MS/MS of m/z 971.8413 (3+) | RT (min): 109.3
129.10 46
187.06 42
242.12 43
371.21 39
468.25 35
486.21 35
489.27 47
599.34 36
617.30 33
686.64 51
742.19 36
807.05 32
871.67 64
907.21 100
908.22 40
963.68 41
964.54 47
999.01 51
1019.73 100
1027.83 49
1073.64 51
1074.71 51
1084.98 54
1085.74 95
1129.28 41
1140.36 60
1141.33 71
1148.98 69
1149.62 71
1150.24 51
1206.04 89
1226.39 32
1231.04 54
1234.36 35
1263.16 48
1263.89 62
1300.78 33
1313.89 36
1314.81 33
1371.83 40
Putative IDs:
1. GETTDLQDQIAELQAQVDELKVQLTK - 99%
PTMs: none; Chemical formula: C124H209N33O47; Calculated monoisotopic mass: 2912.4979 Da; Precursor error: +1.4 ppm; Intensity explained: 45%; Cleavages seen: 14 of 25; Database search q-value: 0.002; Protein's organism: Mus musculus; Observed mass: 2912.502 Da; Termini: one end was not made by the enzyme; Order taken from the database: G1-E2, A11-E12, L13-Q14, Q16-V17, D18-V22, Q23-K26
Peak identities:
129.10 46 y1-H2O
187.06 42 b2
242.12 43 none
371.21 39 none
468.25 35 none
486.21 35 none
489.27 47 y4
599.34 36 none
617.30 33 b6
686.64 51 y12++
742.19 36 none
807.05 32 y14++
871.67 64 y15++ or b16++
907.21 100 y16++
908.22 40 none
963.68 41 y17++
964.54 47 none
999.01 51 none
1019.73 100 none
1027.83 49 y18++
1073.64 51 y9
1074.71 51 none
1084.98 54 y19++
1085.74 95 none
1129.28 41 none
1140.36 60 none
1141.33 71 none
1148.98 69 y20++
1149.62 71 none
1150.24 51 none
1206.04 89 y21++
1226.39 32 none
1231.04 54 none
1234.36 35 none
1263.16 48 y22++
1263.89 62 none
1300.78 33 y11
1313.89 36 y23++
1314.81 33 none
1371.83 40 y12

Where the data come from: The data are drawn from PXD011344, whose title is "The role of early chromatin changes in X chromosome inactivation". Source organism: Mus musculus. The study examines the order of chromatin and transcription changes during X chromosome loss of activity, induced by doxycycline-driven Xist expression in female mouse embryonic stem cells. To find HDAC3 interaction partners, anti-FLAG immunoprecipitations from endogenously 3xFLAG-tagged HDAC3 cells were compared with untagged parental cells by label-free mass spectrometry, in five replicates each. Recorded for this sample: strain: TX1072 female embryonic stem cell line or derived clone; material: embryonic stem cell nuclear extract; extract: anti-FLAG immunoprecipitation, on-bead digest. Protease used: trypsin. Run on Orbitrap Fusion, fragmented with HCD. Low-resolution MS/MS; allow 0.5 m/z on fragment masses.